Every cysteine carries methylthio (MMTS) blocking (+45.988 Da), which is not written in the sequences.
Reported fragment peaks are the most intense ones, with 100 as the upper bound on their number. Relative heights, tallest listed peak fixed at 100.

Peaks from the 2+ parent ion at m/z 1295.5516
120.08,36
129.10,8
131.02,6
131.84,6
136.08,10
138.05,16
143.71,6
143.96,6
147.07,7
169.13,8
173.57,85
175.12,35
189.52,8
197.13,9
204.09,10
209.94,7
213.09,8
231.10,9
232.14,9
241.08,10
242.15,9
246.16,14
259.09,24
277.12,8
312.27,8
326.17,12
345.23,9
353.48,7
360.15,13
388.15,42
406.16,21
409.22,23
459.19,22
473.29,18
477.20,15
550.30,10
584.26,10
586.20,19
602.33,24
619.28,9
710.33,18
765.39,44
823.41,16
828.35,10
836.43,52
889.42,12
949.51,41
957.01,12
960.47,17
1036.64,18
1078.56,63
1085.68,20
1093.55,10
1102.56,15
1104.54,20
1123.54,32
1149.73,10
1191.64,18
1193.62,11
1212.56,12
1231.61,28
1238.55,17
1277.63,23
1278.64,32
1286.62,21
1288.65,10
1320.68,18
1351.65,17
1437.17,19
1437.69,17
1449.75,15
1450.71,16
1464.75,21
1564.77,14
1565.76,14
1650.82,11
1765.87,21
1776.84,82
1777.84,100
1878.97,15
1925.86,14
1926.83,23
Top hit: EEFASTCPDDEEIELAYEQVAR
Estimated probability: 0.99
Other candidates: nothing close
Calculated mass: 2589.0887 Da
Precursor mass error: -0.0 ppm
Share of listed intensity explained: 47%
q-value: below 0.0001
Taxon: Mus musculus
Precursor neutral mass: 2589.089 Da
Peak identities: 120.08 [F immonium] | 136.08 [Y immonium] | 175.12 [y1] | 231.10 [a2] | 241.08 [b2-H2O] | 246.16 [y2] | 259.09 [b2] | 345.23 [y3] | 388.15 [b3-H2O] | 406.16 [b3] | 459.19 [b4-H2O] | 473.29 [y4] | 477.20 [b4] | 586.20 [int PDDEE] | 602.33 [y5] | 765.39 [y6] | 836.43 [y7] | 949.51 [y8] | 1078.56 [y9] | 1191.64 [y10] | 1320.68 [y11] | 1564.77 [y13] | 1776.84 [y15] | 1777.84 [y15 isotope] | 1925.86 [y16]
Probable co-eluting peptide: GENSPVEINSVLLDYHLWDYAR [z=2] - 409.22 [y3] | 710.33 [y5] | 823.41 [y6] | 960.47 [y7] | 1123.54 [y8] | 1351.65 [y10]

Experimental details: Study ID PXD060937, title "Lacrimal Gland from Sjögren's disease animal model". The analysed material came from Mus musculus. The proteins were cleaved with trypsin. Precursors were fragmented using HCD; instrument: Orbitrap Fusion ETD.